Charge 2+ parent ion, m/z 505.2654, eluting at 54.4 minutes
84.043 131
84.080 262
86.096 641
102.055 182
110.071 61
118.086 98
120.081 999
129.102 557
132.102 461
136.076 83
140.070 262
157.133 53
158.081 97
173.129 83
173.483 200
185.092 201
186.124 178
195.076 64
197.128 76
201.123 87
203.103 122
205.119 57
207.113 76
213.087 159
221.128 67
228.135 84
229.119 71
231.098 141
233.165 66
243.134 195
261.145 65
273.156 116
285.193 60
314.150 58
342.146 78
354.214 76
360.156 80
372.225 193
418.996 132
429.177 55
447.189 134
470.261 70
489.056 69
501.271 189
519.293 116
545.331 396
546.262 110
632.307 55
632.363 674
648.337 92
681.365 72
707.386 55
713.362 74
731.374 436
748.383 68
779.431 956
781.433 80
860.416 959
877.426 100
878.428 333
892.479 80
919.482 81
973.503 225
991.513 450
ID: ETFSGKVEL
Posterior probability: 0.99
Modified residues: none
Molecular formula: C45H72N10O16
Calculated mass: 1008.5128 Da
Matched intensity: 64%
Bond coverage: 5 of 8
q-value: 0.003
Taxon: Homo sapiens
Neutral mass: 1008.516 Da
Matched peaks: imm(E-H2O) 84.043 | imm(K-NH3) 84.080 | imm(L/I) 86.096 | a1 102.055 | imm(F) 120.081 | y1 132.102 | int GK 186.124 | int VE-CO 201.123 | a2 203.103 | b2-H2O 213.087 | int VE 229.119 | b2 231.098 | y2-H2O 243.134 | y2 261.145 | int SGK 273.156 | int GKV 285.193 | b3-H2O 360.156 | int SGKV 372.225 | b4-H2O 447.189 | y5 545.331 | b6-H2O 632.307 | y6 632.363 | b7-H2O 731.374 | y7 779.431 | b8-H2O 860.416 | b8 878.428

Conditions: Taxonomy: Homo sapiens. No protease digestion was performed before the peptides were measured. Instrument for these spectra: Orbitrap Fusion.